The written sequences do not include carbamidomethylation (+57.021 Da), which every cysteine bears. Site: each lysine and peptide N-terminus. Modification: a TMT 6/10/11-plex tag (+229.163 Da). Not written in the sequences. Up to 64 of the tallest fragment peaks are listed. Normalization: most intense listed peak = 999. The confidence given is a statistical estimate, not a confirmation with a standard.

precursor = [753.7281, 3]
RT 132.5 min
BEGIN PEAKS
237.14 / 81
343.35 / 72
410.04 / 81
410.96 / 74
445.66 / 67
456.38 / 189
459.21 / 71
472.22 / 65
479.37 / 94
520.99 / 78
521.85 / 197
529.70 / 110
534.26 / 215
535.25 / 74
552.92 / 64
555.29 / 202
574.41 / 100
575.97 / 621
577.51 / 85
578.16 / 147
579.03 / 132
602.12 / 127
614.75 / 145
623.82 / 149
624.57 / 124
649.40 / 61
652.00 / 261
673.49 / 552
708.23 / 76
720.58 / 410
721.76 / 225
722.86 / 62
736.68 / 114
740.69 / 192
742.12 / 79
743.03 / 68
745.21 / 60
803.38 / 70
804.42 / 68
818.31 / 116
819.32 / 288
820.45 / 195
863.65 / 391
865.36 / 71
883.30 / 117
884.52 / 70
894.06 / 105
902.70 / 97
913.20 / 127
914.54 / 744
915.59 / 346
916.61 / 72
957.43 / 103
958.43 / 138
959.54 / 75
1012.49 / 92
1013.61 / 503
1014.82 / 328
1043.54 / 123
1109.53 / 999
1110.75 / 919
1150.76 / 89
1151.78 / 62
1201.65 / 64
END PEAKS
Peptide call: LIPVFDVHPEYADVMER, probability 99%
Mods: only the fixed ones
Calculated monoisotopic mass: 2258.1608 Da
Bond coverage: 10 of 16
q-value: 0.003
Annotated peaks:
343.35  b1
456.38  b2
534.26  y4
535.25  y4 isotope
555.29  y9++
575.97  b8++
602.12  y15+++
614.75  y10-H2O++
623.82  y10++
624.57  b9++
649.40  y5
673.49  y11++
863.65  b13++
865.36  y7-H2O
883.30  y7
902.70  y15++
913.20  b14++
914.54  b6
915.59  b6 isotope
1012.49  y8
1013.61  b7
1109.53  y9
1150.76  b8
1151.78  b8 isotope

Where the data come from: The origin of the sample is Paratrimastix pyriformis. Recorded for this sample: material: cells; tmt channels: differential centrifugation subcellular fractions (LOPIT). Cleavage enzyme: trypsin. Spectra from Orbitrap Fusion, fragmentation method CID. MS2 resolution: low (0.5 m/z tolerance).